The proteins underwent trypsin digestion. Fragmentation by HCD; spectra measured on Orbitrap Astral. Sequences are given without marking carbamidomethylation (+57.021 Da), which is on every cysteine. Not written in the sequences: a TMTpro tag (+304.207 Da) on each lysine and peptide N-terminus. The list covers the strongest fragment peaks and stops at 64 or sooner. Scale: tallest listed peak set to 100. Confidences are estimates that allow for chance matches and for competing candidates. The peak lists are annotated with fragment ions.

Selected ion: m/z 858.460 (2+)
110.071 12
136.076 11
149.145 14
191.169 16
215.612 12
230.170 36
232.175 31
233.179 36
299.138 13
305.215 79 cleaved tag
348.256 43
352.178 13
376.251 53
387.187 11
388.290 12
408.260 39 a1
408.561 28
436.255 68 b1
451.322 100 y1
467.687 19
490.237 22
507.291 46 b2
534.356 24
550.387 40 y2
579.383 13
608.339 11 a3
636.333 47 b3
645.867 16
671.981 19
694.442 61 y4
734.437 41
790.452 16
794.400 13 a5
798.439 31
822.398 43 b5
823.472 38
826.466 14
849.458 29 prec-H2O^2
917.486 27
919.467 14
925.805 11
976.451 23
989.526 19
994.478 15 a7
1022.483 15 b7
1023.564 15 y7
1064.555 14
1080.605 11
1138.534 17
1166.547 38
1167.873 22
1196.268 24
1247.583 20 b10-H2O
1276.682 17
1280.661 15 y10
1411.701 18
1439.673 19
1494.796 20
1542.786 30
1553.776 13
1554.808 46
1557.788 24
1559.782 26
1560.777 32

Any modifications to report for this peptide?
No.

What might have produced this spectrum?
MAEGEAEGSVK
Probability: 99%

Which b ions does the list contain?
b1, b2, b3, b5 and b7.

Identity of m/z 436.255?
m/z 436.255 corresponds to b1, i.e. the first residue (M), charge 1+.

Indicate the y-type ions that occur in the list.
y1, y2, y4, y7 and y10.

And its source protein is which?
Optineurin (OPTN, Q96CV9), residues 183 to 193.